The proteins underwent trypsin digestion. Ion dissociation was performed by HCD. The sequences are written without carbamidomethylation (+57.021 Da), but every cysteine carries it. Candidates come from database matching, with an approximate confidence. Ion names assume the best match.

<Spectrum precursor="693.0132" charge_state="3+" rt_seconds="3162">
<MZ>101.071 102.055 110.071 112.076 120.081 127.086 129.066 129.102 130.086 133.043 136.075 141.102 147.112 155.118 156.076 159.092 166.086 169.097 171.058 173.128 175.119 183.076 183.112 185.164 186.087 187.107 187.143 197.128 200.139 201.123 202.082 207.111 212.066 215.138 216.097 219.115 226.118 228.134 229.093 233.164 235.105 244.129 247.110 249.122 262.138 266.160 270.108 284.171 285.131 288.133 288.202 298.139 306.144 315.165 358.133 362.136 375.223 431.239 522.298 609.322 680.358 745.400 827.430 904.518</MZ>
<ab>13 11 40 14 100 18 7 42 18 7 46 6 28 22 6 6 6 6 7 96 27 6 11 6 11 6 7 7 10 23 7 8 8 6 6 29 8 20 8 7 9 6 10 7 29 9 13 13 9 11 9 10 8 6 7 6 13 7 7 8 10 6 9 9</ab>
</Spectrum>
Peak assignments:
ion	m/z
y1	147.112
y2	284.171
y3	431.239
y6	745.400
b2	247.110
b3	362.136
y1-H2O	129.102
y1-NH3	130.086
y2-H2O	266.160
y7-NH3	827.430
b2-CH4SO	183.112
b3-CH4SO	298.139
a2	219.115
internal-SNI	315.165
Q immonium	101.071
H immonium	110.071
F immonium	120.081
C(cam) immonium	133.043
Rank 1: M(+15.99)VDSLVGQNLCVSNIFHK (high)
Mods: oxidation on M1
Calculated mass: 2076.0132 Da
Explained intensity: 38%
Cleavages seen: 6 of 17
Precursor neutral mass: 2076.018 Da